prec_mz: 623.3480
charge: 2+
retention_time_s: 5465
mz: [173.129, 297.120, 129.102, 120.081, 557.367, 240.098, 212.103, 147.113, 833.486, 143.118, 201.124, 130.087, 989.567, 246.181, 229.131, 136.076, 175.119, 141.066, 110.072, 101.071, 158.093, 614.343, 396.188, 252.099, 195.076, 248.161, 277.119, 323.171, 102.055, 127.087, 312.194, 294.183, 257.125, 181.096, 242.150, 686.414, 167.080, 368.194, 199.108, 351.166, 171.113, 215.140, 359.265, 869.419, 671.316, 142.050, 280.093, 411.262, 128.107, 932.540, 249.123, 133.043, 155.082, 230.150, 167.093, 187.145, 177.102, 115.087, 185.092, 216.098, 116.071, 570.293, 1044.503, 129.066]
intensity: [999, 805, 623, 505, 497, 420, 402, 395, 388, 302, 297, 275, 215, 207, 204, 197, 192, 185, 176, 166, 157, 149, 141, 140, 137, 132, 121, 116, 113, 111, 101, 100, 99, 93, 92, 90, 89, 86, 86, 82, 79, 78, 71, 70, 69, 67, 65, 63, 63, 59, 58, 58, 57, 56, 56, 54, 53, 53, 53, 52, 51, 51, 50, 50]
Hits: unassigned

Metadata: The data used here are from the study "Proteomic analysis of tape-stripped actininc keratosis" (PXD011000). The sample was obtained from Homo sapiens. The protease used was trypsin. These are HCD spectra acquired on Q Exactive.